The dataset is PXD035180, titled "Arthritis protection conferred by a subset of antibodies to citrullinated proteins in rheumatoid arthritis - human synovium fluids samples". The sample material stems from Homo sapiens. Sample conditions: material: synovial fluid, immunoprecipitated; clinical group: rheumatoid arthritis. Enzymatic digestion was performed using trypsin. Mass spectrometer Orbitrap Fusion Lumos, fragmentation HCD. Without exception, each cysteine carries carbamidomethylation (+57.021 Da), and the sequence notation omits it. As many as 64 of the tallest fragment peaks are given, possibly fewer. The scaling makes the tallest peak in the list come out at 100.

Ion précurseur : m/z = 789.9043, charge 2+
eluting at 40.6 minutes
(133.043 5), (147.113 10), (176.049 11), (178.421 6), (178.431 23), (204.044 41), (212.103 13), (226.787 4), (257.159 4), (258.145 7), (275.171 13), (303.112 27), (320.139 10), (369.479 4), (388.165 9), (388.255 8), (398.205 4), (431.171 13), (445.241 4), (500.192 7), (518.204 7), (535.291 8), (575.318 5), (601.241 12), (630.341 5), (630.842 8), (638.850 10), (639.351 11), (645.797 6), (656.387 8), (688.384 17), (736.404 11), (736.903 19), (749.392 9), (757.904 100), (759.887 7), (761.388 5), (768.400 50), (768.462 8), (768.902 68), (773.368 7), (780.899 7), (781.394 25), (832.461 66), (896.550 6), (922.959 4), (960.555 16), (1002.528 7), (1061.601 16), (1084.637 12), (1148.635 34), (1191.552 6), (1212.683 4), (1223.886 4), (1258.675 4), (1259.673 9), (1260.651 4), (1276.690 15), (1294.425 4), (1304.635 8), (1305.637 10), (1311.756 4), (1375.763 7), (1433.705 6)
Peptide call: [Carbamyl]-CVQSTKPSLM[Oxidation]IQK
Probability correct: 0.90
Mods: carbamylation on the N-terminus and oxidation on M10 | Calculated monoisotopic mass: 1577.7905 Da | Bonds covered: 10 of 12 | Source protein: Apolipoprotein B-100 (APOB, P04114) | Residues: 513-525 | Species: Homo sapiens
Annotated peaks:
147.113: y1 +K
275.171: y2 +Q
388.255: y3 +I
535.291: y4 +M[Oxidation]
832.461: y7 +PSL
960.555: y8 +K
1061.601: y9 +T
1148.635: y10 +S
1276.690: y11 +Q
638.850: y11²⁺
1375.763: y12 +V
688.384: y12²⁺
204.044: b1 +[Carbamyl]-C
303.112: b2 +V
431.171: b3 +Q
518.204: b4 +S
1191.552: b10
1304.635: b11 +I
257.159: y2-H2O
258.145: y2-NH3
768.462: y7-CH4SO
1084.637: y10-CH4SO
1258.675: y11-H2O
1259.673: y11-NH3
630.341: y11-NH3²⁺
1311.756: y12-CH4SO
656.387: y12-CH4SO²⁺
500.192: b4-H2O
601.241: b5-H2O
176.049: a1
757.904: p-CH4SO²⁺
780.899: p-H2O²⁺
781.394: p-NH3²⁺
445.241: int(QSTK)
133.043: immonium C(cam)
639.351: y11²⁺ isotope
1305.637: b11 isotope